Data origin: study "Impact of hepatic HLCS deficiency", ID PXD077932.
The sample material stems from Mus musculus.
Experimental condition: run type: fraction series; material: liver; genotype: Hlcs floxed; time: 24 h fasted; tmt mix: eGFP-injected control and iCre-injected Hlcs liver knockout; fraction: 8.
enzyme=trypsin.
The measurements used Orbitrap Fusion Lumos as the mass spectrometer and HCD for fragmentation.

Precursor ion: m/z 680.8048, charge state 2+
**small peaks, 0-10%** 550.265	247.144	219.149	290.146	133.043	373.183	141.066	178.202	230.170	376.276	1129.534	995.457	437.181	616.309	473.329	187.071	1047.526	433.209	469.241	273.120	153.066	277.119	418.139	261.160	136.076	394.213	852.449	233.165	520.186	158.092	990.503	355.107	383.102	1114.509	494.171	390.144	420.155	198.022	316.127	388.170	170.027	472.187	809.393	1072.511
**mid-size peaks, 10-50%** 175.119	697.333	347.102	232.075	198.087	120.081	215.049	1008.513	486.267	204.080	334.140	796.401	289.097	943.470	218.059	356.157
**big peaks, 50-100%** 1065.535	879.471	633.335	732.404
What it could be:
  AC(+57.02)GEFVFLM(+15.99)DR, high
Molecular formula: C59H89N15O18S2 | Monoisotopic mass: 1359.5951 Da | Precursor mass error: -0.1 ppm | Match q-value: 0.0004 | Measured neutral mass: 1359.595 Da | Residues whose order the peaks leave open: A1-C2
Assigned peaks: 175.119 y1 | 290.146 y2 | 437.181 y3 | 550.265 y4 | 697.333 y5 | 796.401 y6 | 943.470 y7 | 1072.511 y8 | 1129.534 y9 | 232.075 b2 | 289.097 b3 | 418.139 b4 | 158.092 y1-NH3 | 273.120 y2-NH3 | 373.183 y3-CH4SO | 420.155 y3-NH3 | 486.267 y4-CH4SO | 633.335 y5-CH4SO | 732.404 y6-CH4SO | 879.471 y7-CH4SO | 1008.513 y8-CH4SO | 1065.535 y9-CH4SO | 204.080 a2 | 390.144 a4 | 316.127 int. GEF-H2O | 334.140 int. GEF | 347.102 int. C(+57.02)GE | 394.213 int. FVF | 433.209 int. GEFV | 494.171 int. C(+57.02)GEF | 120.081 F immonium | 133.043 C(cam) immonium